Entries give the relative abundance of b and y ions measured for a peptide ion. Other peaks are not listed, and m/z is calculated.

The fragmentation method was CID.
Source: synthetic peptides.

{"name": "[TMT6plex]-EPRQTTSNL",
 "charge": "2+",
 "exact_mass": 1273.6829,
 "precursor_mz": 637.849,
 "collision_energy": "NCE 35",
 "productMz": [572.30,916.48,359.21,515.28,370.72,471.76,612.37,421.24,1029.55,246.14,663.33,841.47,942.52],
 "h": [1000,690,420,80,40,40,40,30,20,10,10,10,10],
 "label": ["b8^2","y8","b1","b7^2","b4^2","b6^2","b3","b5^2","b7","y2","y6","b5","b6"]}

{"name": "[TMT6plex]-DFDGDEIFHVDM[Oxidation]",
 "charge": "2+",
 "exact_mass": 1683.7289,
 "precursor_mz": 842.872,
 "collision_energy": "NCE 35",
 "productMz": [653.30,1168.54,760.35,702.84,1021.43,779.34,607.29,908.38,1078.45,517.21,664.28,777.36,1305.59,906.40,492.27,345.20,453.70,511.22,539.73,380.15,1340.55,1404.66],
 "h": [1000,710,620,560,400,370,320,210,150,130,130,80,70,60,40,30,30,30,30,20,20,10],
 "label": ["b9^2","b8","b11^2","b10^2","y8","b5","b3","b6","y9","y4","y5","y6","b9","y7","b2","b1","y7^2","y8^2","y9^2","y3","y11","b10"]}

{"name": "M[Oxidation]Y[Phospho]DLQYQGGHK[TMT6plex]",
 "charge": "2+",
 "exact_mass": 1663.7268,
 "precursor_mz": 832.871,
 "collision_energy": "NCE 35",
 "productMz": [918.50,627.38,376.28,755.44,747.24,580.32,506.10,619.18,637.84,910.31,1046.56,1159.64,570.36,513.33,1289.47,1038.36,391.07,645.24,1152.41,459.75,759.35,1274.67,1095.39,523.78,378.22,1517.70],
 "h": [1000,800,520,460,400,390,370,330,270,240,240,230,220,200,190,160,120,80,80,70,70,70,60,40,20,10],
 "label": ["y6","y4","y1","y5","b5","y8^2","b3","b4","y9^2","b6","y7","y8","y3","y2","b10","b7","b2","b10^2","b9","y6^2","y10^2","y9","b8","y7^2","y5^2","y10"]}

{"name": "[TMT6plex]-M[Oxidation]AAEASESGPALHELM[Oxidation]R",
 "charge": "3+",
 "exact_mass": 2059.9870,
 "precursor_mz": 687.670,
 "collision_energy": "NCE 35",
 "productMz": [564.28,491.76,701.34,719.36,935.43,520.27,648.32,749.36,814.42,982.51,628.31,671.82,806.39,813.89,943.94,1022.47,1039.54,1079.49,351.17,435.24,519.28,707.34,885.46,1126.57],
 "h": [1000,600,600,400,400,300,300,300,300,300,200,200,200,200,200,200,200,200,100,100,100,100,100,100],
 "label": ["y4","y8^2","y5","b5","b7","y9^2","b4","b13^2","y6","y8","y11^2","y12^2","b6","b14^2","b16^2","b8","y9","b9","y5^2","y3","b3","y13^2","y7","y10"]}

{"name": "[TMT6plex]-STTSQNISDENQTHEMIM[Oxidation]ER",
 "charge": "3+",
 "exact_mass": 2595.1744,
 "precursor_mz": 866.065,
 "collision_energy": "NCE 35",
 "productMz": [848.43,961.42,951.44,824.36,1163.57,1073.50,695.32,717.31,734.39,1016.96,1062.47,1292.62,606.33,652.79,774.82,1048.55,1211.54,564.28,886.92,451.20,519.30,531.74,1147.02,1406.66,1635.67,418.25,1089.97,1140.50,1190.53,1534.72,931.90,1304.57,1548.64],
 "h": [1000,648,514,487,406,324,297,243,243,243,216,189,162,162,162,162,162,108,108,81,81,81,81,81,81,54,54,54,54,54,27,27,27],
 "label": ["b6","y7","b15^2","y6","b9","b17^2","y5","y11^2","b5","b16^2","y8","b10","b4","y10^2","y12^2","b8","b19^2","y4","b14^2","y3","b3","y8^2","b18^2","b11","y13","b2","y18^2","y19^2","y9","b12","y15^2","y10","y12"]}

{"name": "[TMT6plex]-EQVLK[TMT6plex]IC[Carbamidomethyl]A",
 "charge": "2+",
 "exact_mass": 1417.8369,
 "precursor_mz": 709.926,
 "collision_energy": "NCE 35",
 "productMz": [585.39,665.40,528.84,586.34,833.51,487.27,1060.64,359.21,699.42,720.43,932.58,1056.68,360.72,1169.77,250.09,530.82,466.79],
 "h": [1000,990,690,330,300,260,210,200,170,160,160,50,30,30,20,20,10],
 "label": ["b6^2","b7^2","b5^2","b3","y5","b2","y7","b1","b4","y4","y6","b5","y4^2","b6","y2","y7^2","y6^2"]}

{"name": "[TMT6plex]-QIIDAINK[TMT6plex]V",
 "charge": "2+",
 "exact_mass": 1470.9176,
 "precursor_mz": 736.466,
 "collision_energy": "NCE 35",
 "productMz": [699.42,773.51,677.93,1001.62,358.23,888.54,471.31,1114.70,589.39,584.40,770.46,883.55,702.47,475.34,997.59,444.77],
 "h": [1000,900,690,410,370,340,330,300,270,240,180,170,130,90,70,10],
 "label": ["b4","y5","b8^2","y7","b1","y6","b2","y8","y3","b3","b5","b6","y4","y2","b7","y6^2"]}

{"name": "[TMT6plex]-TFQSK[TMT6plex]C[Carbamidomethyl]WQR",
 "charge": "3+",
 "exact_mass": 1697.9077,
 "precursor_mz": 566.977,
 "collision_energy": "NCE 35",
 "productMz": [762.91,684.86,525.82,605.84,698.88,489.26,606.34,547.29,611.32,175.12,478.29,503.78,649.29,303.18,331.22],
 "h": [1000,786,714,714,643,500,500,357,214,143,143,143,143,71,71],
 "label": ["b8^2","y8^2","b5^2","b6^2","b7^2","y3","b3","y6^2","y7^2","y1","b2","y5^2","y4","y2","b1"]}

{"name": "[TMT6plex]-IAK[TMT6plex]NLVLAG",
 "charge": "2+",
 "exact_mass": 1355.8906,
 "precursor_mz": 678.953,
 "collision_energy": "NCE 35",
 "productMz": [549.38,641.44,499.84,443.30,343.25,1014.65,414.29],
 "h": [1000,770,400,90,30,20,10],
 "label": ["b6^2","b8^2","b5^2","b4^2","b1","y8","b2"]}

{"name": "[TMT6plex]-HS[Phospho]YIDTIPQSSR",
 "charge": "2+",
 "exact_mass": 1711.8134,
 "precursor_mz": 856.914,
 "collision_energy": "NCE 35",
 "productMz": [574.29,788.43,1179.60,810.37,925.40,903.45,1016.54,687.38,367.23,1139.53,769.86,726.34,1538.71,1346.60,618.80,673.80,682.83,1026.45,697.29,477.24,534.23,349.18,570.27,1364.64,262.15,394.72,1236.59],
 "h": [1000,1000,430,400,370,280,170,140,130,90,80,70,70,60,50,50,50,50,40,30,30,20,20,20,10,10,10],
 "label": ["y5","y7","y10","b4","b5","y8","y9","y6","b1","b7","b11^2","b10^2","b11","y11","b8^2","y11^2","b9^2","b6","b3","y4","b2","y3","b7^2","b9","y2","y7^2","b8"]}

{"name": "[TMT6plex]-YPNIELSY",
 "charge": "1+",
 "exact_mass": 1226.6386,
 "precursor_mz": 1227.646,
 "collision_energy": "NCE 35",
 "productMz": [846.46,959.54,1046.57,835.42,717.41,393.23,604.33,490.29],
 "h": [1000,780,610,390,270,210,170,10],
 "label": ["b5","b6","b7","y7","b4","b1","b3","b2"]}